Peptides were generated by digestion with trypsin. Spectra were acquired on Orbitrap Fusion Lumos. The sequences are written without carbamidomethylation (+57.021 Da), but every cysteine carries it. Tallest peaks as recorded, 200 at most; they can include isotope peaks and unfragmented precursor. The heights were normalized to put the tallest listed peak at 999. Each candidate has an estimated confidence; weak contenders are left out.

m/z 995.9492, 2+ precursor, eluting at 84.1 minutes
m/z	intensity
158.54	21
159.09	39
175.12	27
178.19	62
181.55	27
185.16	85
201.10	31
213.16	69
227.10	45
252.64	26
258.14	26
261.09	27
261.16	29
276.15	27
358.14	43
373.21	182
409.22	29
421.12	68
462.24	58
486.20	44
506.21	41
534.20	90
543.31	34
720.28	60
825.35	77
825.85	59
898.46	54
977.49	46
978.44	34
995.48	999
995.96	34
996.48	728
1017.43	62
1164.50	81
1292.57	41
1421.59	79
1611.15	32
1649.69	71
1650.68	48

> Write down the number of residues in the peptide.
Length: 17 residues.

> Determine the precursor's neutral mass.
1989.884 Da, calculated as (m/z − 1.00728) × 2.

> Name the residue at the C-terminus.
That is lysine (K).

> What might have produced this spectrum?
IVEPMEQFDDEDGLPEK
Estimated probability: 99%

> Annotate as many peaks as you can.
mz,ion
185.16,a2
213.16,b2
227.10,internal EP
258.14,y2-H2O
261.09,internal ME
276.15,y2
358.14,internal EPM
373.21,y3
543.31,y5
825.35,y14^2
825.85,y14^2 13C
1017.43,y9
1164.50,y10
1292.57,y11
1421.59,y12
1649.69,y14